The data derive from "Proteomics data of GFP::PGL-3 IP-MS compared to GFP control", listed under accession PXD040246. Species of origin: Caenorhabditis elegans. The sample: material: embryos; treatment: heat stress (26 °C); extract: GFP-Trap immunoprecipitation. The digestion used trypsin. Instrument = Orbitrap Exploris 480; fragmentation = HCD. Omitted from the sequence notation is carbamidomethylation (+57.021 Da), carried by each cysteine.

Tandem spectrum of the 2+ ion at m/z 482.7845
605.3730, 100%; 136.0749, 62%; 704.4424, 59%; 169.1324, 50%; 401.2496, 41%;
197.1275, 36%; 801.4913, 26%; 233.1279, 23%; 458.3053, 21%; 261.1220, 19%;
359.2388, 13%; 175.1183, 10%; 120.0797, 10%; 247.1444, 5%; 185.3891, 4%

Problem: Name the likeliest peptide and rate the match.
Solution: YPVFVIAR (99%)

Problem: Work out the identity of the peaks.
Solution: 605.3730 (y5), 136.0749 (imm. Y), 704.4424 (y6), 169.1324 (PV-CO internal), 401.2496 (y7^2), 197.1275 (PV internal), 801.4913 (y7), 233.1279 (a2), 458.3053 (y4), 261.1220 (b2), 359.2388 (y3), 175.1183 (y1), 120.0797 (imm. F), 247.1444 (VF internal)